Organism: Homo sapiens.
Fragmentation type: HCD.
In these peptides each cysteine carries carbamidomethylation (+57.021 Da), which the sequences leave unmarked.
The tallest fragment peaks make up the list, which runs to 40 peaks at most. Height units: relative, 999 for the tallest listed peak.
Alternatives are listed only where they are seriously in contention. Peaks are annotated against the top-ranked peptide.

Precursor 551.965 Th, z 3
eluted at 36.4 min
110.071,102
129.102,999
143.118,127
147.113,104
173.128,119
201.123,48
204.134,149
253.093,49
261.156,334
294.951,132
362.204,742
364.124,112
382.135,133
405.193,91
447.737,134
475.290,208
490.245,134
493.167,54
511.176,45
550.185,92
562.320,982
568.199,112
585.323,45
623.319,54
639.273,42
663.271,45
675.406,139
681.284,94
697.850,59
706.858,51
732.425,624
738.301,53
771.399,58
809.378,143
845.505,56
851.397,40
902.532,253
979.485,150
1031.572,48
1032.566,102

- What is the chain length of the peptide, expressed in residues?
  Peptide length = 16 residues.

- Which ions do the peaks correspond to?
  - 147.113: y1 +K
- 204.134: y2 +G
- 261.156: y3 +G
- 362.204: y4 +T
- 475.290: y5 +I
- 562.320: y6 +S
- 675.406: y7 +I
- 732.425: y8 +G
- 845.505: y9 +L
- 902.532: y10 +G
- 1031.572: y11 +E
- 706.858: y14^2 +EDH
- 623.319: b5
- 809.378: b7 +EG
- 405.193: b7^2
- 979.485: b9 +LG
- 490.245: b9^2
- 129.102: y1-H2O
- 697.850: y14-H2O^2
- 173.128: internal IS-CO
- 201.123: internal IS
- 253.093: internal DH
- 364.124: internal EDH-H2O
- 382.135: internal EDH
- 511.176: internal EDHE
- 110.071: imm. H

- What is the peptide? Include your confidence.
  1. LKEDHEGLGISITGGK, probability 99%